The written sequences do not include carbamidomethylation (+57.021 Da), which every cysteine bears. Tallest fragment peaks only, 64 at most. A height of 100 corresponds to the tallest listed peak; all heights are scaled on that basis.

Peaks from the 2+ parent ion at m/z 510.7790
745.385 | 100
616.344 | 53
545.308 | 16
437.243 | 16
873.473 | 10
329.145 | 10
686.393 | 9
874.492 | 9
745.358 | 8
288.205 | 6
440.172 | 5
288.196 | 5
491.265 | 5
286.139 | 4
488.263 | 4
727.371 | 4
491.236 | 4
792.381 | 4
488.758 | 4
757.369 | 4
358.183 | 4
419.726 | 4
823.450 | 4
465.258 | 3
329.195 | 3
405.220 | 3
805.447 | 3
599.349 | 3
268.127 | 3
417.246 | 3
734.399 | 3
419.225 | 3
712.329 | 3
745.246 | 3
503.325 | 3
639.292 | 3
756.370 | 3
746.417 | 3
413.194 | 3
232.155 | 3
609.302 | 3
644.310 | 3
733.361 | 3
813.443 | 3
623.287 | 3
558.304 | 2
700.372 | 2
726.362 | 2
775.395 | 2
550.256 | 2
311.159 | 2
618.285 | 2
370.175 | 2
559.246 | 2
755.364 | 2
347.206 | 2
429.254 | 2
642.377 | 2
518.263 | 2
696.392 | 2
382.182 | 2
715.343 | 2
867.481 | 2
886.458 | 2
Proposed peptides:
1. FKEAQELR 0.99
Mods: none; Precursor mass error: +3.4 ppm; Share of listed intensity explained: 57%; Cleavages seen: 6 of 7; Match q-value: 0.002; Neutral mass: 1019.543 Da; Stretches of unproven order: L7-R8
Assignments: 288.205 = y2 +LR, 417.246 = y3 +E, 545.308 = y4 +Q, 616.344 = y5 +A, 745.385 = y6 +E, 873.473 = y7 +K, 437.243 = y7(2+), 405.220 = b3 +FKE, 733.361 = b6 +AQE, 727.371 = y6-H2O, 715.343 = b6-H2O, 329.145 = internal EAQ

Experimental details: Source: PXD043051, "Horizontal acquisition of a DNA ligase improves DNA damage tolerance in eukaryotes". Sample species: Adineta vaga. Conditions of this sample: material: whole animal soluble protein extract. Digestion protease: trypsin. Measured on timsTOF Pro.